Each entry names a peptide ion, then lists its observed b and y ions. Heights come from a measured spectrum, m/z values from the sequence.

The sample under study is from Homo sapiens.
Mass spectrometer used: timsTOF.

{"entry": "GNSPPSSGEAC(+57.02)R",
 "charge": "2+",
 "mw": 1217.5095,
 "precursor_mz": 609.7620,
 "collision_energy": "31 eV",
 "m_z": [259.104,356.156,406.187,453.209,535.229,540.241,592.251,627.273,679.283,766.315,813.337,863.368,884.374,960.420,1044.405,1047.452],
 "intensity": [148,223,376,118,363,100,187,143,113,327,143,1000,92,187,115,115],
 "ion": ["b3","b4","y3","b5","y4","b6","y5","b7","y6","y7","b9","y8","b10","y9","b11","y10"]}

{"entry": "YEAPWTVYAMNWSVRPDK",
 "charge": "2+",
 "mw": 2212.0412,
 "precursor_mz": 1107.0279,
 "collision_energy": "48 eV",
 "m_z": [515.294,647.282,701.394,748.330,847.398,887.473,1001.516,1132.557,1203.594,1366.657,1566.773],
 "intensity": [1000,675,317,283,525,508,217,333,742,400,500],
 "ion": ["y4","b5","y6","b6","b7","y7","y8","y9","y10","y11","y13"]}

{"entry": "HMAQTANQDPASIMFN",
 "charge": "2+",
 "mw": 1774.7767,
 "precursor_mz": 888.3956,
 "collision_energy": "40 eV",
 "m_z": [269.107,280.129,411.170,524.254,569.250,611.286,640.287,754.330,779.376,882.389,894.403,997.416,1136.504,1165.505,1252.537,1496.662],
 "intensity": [651,651,746,182,563,659,1000,397,516,421,310,738,508,333,262,508],
 "ion": ["b2","y2","y3","y4","b5","y5","b6","b7","y7","b8","y8","b9","y10","b11","b12","b14"]}

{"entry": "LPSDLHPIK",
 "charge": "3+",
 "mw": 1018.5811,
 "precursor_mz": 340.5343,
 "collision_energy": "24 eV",
 "m_z": [260.197,357.250,405.229,413.203,494.309,809.452],
 "intensity": [563,748,597,1000,706,739],
 "ion": ["y2","y3","y7 2+","b4","y4","y7"]}

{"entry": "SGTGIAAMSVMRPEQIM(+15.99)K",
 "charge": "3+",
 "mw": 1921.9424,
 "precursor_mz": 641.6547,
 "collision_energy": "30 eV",
 "m_z": [246.108,294.148,303.130,416.214,459.247,487.251,617.818,683.338,718.857,754.375,761.386,810.917,839.428,875.429,888.926,889.952,918.462,1048.528],
 "intensity": [448,302,215,622,390,756,453,395,610,866,552,918,145,1000,448,459,512,163],
 "ion": ["b3","y2","b4","b5","y7 2+","b6","y10 2+","y11 2+","y12 2+","y13 2+","y6","y14 2+","y15 2+","b10","b17 2+","y16 2+","y17 2+","y8"]}

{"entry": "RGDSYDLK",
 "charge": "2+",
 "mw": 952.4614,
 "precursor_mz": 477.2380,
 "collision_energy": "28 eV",
 "m_z": [260.197,329.157,416.189,538.287,579.252,625.319,694.279,807.363],
 "intensity": [172,127,370,351,134,61,1000,107],
 "ion": ["y2","b3","b4","y4","b5","y5","b6","b7"]}

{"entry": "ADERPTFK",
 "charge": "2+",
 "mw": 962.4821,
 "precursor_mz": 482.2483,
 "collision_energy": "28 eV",
 "m_z": [294.181,316.114,472.215,492.282,569.268,648.383,670.315,777.425,817.384,892.452],
 "intensity": [705,299,287,394,279,353,1000,328,701,229],
 "ion": ["y2","b3","b4","y4","b5","y5","b6","y6","b7","y7"]}

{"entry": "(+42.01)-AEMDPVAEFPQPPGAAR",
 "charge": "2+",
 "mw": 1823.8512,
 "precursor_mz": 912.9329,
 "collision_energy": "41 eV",
 "m_z": [243.098,568.320,586.218,685.286,756.323,793.432,885.366,940.500],
 "intensity": [321,752,697,330,504,1000,532,826],
 "ion": ["b2","y6","b5","b6","b7","y8","b8","y9"]}

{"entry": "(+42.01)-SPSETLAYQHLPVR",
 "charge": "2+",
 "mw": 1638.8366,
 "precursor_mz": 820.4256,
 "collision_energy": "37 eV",
 "m_z": [544.225,657.309,728.346,912.505,983.542,1096.626,1269.611,1413.749],
 "intensity": [595,375,839,1000,833,458,262,232],
 "ion": ["b5","b6","b7","y7","y8","y9","b11","y12"]}

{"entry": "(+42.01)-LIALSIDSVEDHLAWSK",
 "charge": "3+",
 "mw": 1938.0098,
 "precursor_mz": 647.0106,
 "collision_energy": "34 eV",
 "m_z": [269.186,340.223,491.261,643.804,700.346,800.404,835.923,856.431,892.465,985.474,1286.601,1486.717],
 "intensity": [697,605,538,1000,782,630,546,269,555,328,471,504],
 "ion": ["b2","b3","y4","y11 2+","y12 2+","y14 2+","y15 2+","y7","y16 2+","y8","y11","y13"]}

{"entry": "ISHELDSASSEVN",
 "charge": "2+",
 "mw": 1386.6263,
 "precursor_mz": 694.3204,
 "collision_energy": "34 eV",
 "m_z": [232.129,338.182,448.204,467.225,535.236,606.273,693.305,695.336,782.368,808.332,853.405,921.416,940.437,1027.469,1156.512,1255.580,1274.550],
 "intensity": [1000,908,302,748,437,597,664,706,395,723,613,756,513,487,504,294,319],
 "ion": ["y2","b3","y4","b4","y5","y6","y7","b6","b7","y8","b8","y9","b9","b10","b11","b12","y12"]}